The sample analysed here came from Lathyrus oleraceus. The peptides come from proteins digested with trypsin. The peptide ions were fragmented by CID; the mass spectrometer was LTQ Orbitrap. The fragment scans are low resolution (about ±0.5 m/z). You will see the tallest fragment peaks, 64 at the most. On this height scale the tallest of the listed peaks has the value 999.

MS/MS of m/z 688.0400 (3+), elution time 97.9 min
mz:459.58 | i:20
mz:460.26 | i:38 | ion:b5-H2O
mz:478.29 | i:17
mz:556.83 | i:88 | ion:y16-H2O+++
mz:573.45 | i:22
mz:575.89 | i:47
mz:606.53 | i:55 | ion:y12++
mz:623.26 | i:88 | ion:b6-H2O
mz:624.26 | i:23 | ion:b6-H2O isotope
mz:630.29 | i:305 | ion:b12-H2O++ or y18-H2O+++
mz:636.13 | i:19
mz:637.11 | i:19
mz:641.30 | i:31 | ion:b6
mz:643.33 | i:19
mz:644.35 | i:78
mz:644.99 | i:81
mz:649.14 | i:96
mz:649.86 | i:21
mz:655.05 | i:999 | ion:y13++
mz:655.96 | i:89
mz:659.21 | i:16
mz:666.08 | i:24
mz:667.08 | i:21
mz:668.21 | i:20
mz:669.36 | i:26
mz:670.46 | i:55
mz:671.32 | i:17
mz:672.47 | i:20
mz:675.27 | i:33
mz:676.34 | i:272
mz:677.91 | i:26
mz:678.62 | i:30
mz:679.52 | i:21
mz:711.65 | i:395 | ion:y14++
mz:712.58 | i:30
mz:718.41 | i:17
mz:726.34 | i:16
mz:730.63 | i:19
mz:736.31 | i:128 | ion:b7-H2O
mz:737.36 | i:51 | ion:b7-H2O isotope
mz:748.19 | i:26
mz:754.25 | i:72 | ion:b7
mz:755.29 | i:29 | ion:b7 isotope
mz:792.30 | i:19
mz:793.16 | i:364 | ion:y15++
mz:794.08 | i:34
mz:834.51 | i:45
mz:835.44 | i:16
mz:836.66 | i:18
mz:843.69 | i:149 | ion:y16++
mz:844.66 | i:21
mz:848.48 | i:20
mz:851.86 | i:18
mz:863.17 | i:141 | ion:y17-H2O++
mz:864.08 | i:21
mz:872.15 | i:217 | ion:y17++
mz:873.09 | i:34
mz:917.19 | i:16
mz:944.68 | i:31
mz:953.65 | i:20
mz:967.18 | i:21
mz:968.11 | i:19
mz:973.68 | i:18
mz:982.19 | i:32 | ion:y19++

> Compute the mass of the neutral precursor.
A neutral mass of 2061.098 Da follows from (m/z − 1.00728) × 3.

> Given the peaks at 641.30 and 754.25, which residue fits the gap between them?
The distance between the peaks is 112.95, which fits the residue mass of leucine or isoleucine (L/I), 113.08.

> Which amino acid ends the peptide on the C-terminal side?
The residue is arginine (R).

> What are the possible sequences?
VGYGTYLPPAEEAAIAGVKR (secure)